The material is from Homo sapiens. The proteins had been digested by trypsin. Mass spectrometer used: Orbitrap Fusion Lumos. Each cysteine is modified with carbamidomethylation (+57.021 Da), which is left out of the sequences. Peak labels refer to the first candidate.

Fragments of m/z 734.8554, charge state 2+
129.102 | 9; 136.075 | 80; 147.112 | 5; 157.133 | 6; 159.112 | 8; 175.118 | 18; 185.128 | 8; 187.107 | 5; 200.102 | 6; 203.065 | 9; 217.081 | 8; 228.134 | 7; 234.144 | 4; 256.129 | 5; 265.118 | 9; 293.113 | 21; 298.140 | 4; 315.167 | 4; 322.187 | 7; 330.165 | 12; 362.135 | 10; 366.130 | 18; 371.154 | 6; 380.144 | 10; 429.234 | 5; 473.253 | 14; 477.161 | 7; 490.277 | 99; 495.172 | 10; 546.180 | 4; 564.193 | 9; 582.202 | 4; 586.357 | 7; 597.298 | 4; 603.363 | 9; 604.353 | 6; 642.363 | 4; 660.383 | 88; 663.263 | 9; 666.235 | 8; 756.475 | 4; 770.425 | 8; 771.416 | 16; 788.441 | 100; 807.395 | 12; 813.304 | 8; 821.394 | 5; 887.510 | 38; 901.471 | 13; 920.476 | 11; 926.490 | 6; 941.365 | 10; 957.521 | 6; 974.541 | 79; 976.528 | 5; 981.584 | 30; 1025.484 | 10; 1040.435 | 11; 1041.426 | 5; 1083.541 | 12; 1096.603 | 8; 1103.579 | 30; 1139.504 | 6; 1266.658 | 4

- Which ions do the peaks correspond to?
  175.118 -> y1 +R | 322.187 -> y2 +F | 490.277 -> y4 +PA | 603.363 -> y5 +L | 660.383 -> y6 +G | 788.441 -> y7 +Q | 887.510 -> y8 +V | 974.541 -> y9 +S | 1103.579 -> y10 +E | 1266.658 -> y11 +Y | 203.065 -> b2 +SD | 366.130 -> b3 +Y | 495.172 -> b4 +E | 582.202 -> b5 +S | 473.253 -> y4-NH3 | 771.416 -> y7-NH3 | 957.521 -> y9-NH3 | 477.161 -> b4-H2O | 564.193 -> b5-H2O | 663.263 -> b6-H2O | 159.112 -> internal SV-CO | 187.107 -> internal SV | 217.081 -> internal ES | 228.134 -> internal VQ | 265.118 -> internal YE-CO | 293.113 -> internal YE | 315.167 -> internal SVQ | 362.135 -> internal YES-H2O | 380.144 -> internal YES | 136.075 -> Imm-Y

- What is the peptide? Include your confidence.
  SDYESVQGLPAFR
Match confidence: 0.99

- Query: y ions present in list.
  y1, y2, y4, y5, y6, y7, y8, y9, y10 and y11.